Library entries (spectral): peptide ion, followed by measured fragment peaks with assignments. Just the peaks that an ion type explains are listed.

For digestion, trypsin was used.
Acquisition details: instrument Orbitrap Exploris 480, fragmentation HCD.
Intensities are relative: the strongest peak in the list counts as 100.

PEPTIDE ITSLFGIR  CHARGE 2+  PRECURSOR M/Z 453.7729
> MZ = 120.081 ab = 64 assignment = imm F
> MZ = 173.128 ab = 22 assignment = int(SL-CO)
> MZ = 175.118 ab = 16 assignment = y1
> MZ = 187.144 ab = 40 assignment = a2
> MZ = 197.128 ab = 14 assignment = b2-H2O
> MZ = 201.123 ab = 9 assignment = int(SL)
> MZ = 215.139 ab = 30 assignment = b2
> MZ = 284.160 ab = 11 assignment = b3-H2O
> MZ = 345.224 ab = 14 assignment = y3
> MZ = 492.292 ab = 28 assignment = y4
> MZ = 605.377 ab = 14 assignment = y5
> MZ = 692.408 ab = 100 assignment = y6
> MZ = 793.456 ab = 63 assignment = y7
Chance of being right: 99%

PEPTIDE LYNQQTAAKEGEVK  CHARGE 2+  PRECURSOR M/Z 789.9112
> MZ = 129.102 ab = 100 assignment = y1-H2O
> MZ = 130.086 ab = 25 assignment = y1-NH3
> MZ = 136.075 ab = 21 assignment = imm Y
> MZ = 147.113 ab = 66 assignment = y1
> MZ = 246.181 ab = 37 assignment = y2
> MZ = 249.159 ab = 35 assignment = a2
> MZ = 277.154 ab = 23 assignment = b2
> MZ = 643.323 ab = 18 assignment = y12-NH3^2
> MZ = 651.835 ab = 69 assignment = y12^2
> MZ = 733.370 ab = 30 assignment = y13^2
> MZ = 748.352 ab = 32 assignment = b6
> MZ = 760.420 ab = 29 assignment = y7
> MZ = 780.896 ab = 75 assignment = precursor-H2O^2
> MZ = 932.505 ab = 57 assignment = y9
> MZ = 1188.608 ab = 19 assignment = y11
> MZ = 1302.663 ab = 24 assignment = y12
Chance of being right: 99%

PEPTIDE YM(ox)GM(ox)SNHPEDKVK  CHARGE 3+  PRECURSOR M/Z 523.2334
> MZ = 110.072 ab = 13 assignment = imm H
> MZ = 129.103 ab = 32 assignment = y1-H2O
> MZ = 130.087 ab = 10 assignment = y1-NH3
> MZ = 136.076 ab = 100 assignment = imm Y
> MZ = 147.113 ab = 24 assignment = y1
> MZ = 246.182 ab = 7 assignment = y2
> MZ = 247.107 ab = 15 assignment = b2-CH4SO
> MZ = 311.106 ab = 12 assignment = b2
> MZ = 358.205 ab = 12 assignment = y6^2
> MZ = 374.277 ab = 7 assignment = y3
> MZ = 501.903 ab = 37 assignment = precursor-CH4SO^3
> MZ = 517.239 ab = 6 assignment = precursor-H2O^3
> MZ = 527.272 ab = 9 assignment = y9^2
> MZ = 569.296 ab = 5 assignment = int(PEDKV)
> MZ = 597.301 ab = 39 assignment = y11-CH4SO^2
> MZ = 620.301 ab = 8 assignment = y11-H2O^2
> MZ = 620.791 ab = 9 assignment = y11-NH3^2
> MZ = 629.299 ab = 65 assignment = y11^2
> MZ = 670.818 ab = 22 assignment = y12-CH4SO^2
> MZ = 702.816 ab = 23 assignment = y12^2
> MZ = 715.399 ab = 32 assignment = y6
Chance of being right: 99%

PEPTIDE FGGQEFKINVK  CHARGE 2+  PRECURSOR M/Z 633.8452
> MZ = 101.071 ab = 22 assignment = imm Q
> MZ = 102.055 ab = 12 assignment = imm E
> MZ = 120.081 ab = 72 assignment = imm F
> MZ = 129.102 ab = 100 assignment = y1-H2O
> MZ = 130.086 ab = 30 assignment = y1-NH3
> MZ = 147.112 ab = 65 assignment = y1
> MZ = 205.097 ab = 19 assignment = b2
> MZ = 246.180 ab = 12 assignment = y2
> MZ = 360.225 ab = 13 assignment = y3
> MZ = 531.801 ab = 24 assignment = y9^2
> MZ = 560.310 ab = 36 assignment = y10^2
> MZ = 625.336 ab = 20 assignment = precursor-NH3^2
> MZ = 748.477 ab = 19 assignment = y6
> MZ = 877.517 ab = 24 assignment = y7
> MZ = 1021.511 ab = 13 assignment = b9
> MZ = 1119.615 ab = 13 assignment = y10
> MZ = 1120.581 ab = 15 assignment = b10
Chance of being right: 99%